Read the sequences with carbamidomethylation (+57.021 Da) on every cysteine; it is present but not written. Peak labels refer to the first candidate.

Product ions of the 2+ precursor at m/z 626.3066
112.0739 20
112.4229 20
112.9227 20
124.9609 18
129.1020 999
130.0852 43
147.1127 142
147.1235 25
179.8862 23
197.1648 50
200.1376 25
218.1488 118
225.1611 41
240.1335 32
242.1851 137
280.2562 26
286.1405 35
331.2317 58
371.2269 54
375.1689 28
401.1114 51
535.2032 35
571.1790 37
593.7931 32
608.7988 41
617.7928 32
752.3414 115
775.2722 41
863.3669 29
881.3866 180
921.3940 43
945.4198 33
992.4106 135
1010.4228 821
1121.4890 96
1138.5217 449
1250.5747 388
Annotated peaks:
y(1)-H2O 129.1020
y(1)-NH3 130.0852
y(1) 147.1127
y(2)-H2O 200.1376
y(2) 218.1488
b(2)-NH3 225.1611
b(2) 242.1851
y(3) 331.2317
b(3) 371.2269
internal CTL 375.1689
p-NH3++ 617.7928
y(6) 752.3414
y(7)-H2O 863.3669
y(7) 881.3866
y(8)-H2O 992.4106
y(8) 1010.4228
y(9)-NH3 1121.4890
y(9) 1138.5217
Plausible peptides:
  LKEECCTLAK (0.99)
Formula: C51H90N14O18S2; Precursor error: -1.0 ppm; Matched intensity: 78%; Bond coverage: 7 of 9; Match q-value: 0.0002; Measured neutral mass: 1250.599 Da; Residues whose order the peaks leave open: C5-T7

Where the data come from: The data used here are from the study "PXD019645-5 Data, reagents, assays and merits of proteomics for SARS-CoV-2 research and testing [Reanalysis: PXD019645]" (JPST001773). Proteolytic enzyme: trypsin. MS/MS acquired on Orbitrap Fusion Lumos.